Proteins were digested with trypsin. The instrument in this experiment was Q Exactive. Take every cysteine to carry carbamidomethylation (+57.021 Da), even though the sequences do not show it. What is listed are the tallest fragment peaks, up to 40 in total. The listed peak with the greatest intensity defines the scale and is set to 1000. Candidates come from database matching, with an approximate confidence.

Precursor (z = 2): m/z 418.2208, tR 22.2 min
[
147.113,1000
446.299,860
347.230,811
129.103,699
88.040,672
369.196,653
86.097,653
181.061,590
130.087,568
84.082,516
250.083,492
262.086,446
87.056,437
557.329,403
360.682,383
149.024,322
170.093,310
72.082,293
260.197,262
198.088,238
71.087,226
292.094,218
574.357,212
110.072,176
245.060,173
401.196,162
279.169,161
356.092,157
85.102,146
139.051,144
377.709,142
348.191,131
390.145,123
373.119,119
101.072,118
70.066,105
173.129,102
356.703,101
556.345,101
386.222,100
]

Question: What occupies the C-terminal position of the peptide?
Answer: It is lysine (K).

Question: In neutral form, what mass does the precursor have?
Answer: Using (m/z − 1.00728) × 2, the mass is 834.427 Da.

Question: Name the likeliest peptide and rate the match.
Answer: NM[+15.9949]QVSLK [99%]

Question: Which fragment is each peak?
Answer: 72.082 imm. V; 84.082 imm. K-NH3; 86.097 imm. L/I; 87.056 a1; 101.072 imm. Q; 129.103 y1-H2O; 130.087 y1-NH3; 147.113 y1; 198.088 b2-CH4SO; 245.060 b2-NH3; 260.197 y2; 262.086 b2; 279.169 y5-NH3++; 347.230 y3; 373.119 b3-NH3; 386.222 prec-CH4SO++; 390.145 b3; 446.299 y4; 556.345 y5-H2O; 557.329 y5-NH3; 574.357 y5

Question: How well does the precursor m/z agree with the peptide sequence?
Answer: Calculated m/z: 418.2207; error: +0.1 ppm.

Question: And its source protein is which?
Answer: UDP-glucuronosyltransferase (LOC127375696, A0A8P4KNR1), residues 120 to 126; it is shared, with other genes numbering 4.

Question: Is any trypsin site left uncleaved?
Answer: No site was missed.

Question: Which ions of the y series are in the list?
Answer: y1, y2, y3, y4 and y5.